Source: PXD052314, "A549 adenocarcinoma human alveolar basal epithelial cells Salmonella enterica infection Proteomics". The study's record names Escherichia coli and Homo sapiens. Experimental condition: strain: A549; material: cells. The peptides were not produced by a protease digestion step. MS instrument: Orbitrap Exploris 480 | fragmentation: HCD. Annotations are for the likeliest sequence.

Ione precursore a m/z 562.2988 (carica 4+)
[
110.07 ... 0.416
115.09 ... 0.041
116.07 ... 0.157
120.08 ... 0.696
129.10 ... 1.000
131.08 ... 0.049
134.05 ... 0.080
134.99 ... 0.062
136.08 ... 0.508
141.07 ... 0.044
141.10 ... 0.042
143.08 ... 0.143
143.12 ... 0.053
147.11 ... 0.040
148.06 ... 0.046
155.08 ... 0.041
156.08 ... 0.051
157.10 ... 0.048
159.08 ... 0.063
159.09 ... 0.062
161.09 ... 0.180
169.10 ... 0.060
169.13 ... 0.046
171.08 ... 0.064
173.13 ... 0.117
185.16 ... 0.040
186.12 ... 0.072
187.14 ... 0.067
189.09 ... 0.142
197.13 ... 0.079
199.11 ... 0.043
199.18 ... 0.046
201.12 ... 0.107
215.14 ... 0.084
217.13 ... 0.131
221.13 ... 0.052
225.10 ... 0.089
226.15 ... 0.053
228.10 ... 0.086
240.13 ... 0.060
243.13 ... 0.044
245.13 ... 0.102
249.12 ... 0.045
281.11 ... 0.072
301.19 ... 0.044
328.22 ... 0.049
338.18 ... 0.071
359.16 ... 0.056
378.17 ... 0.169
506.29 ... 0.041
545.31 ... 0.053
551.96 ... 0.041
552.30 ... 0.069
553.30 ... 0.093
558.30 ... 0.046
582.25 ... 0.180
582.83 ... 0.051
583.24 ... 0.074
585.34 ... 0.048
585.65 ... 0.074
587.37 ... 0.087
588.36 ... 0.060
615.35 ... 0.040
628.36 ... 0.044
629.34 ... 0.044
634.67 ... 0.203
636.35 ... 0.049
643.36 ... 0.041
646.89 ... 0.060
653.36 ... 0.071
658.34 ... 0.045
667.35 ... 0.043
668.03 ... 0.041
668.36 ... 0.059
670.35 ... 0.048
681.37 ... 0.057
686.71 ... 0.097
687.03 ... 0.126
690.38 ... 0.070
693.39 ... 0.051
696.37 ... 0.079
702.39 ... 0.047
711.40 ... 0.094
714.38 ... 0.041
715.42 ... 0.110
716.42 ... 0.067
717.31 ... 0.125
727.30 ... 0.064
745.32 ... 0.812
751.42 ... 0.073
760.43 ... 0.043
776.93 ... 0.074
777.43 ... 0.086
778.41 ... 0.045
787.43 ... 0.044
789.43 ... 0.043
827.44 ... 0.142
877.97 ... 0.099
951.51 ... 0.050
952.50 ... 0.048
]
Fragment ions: 587.37 y6; 715.42 y7 +Q; 582.83 y12(2+); 646.89 y13(2+) +K; 711.40 y14(2+) +E; 776.93 y15(2+) +M; 827.44 y16(2+) +T; 551.96 y16(3+); 877.97 y17(2+) +T; 585.65 y17(3+); 951.51 y18(2+) +F; 634.67 y18(3+); 686.71 y20(3+) +GV; 189.09 b2 +ST; 658.34 b20(3+); 171.08 b2-18; 228.10 b3-18; 161.09 a2; 110.07 immonium H; 120.08 immonium F; 552.30 y16(3+) isotope; 777.43 y15(2+) isotope
Proposed sequence: STGVFTTMEKAGAHLQGGAKRV
Estimated probability: 99%
Modifications: none; Molecular formula: C96H160N30O30S; Error: +1.0 ppm; Explained intensity: 29%; Source protein: Glyceraldehyde-3-phosphate dehydrogenase (GAPDH, P04406); Protein's organism: Homo sapiens; Neutral mass: 2245.166 Da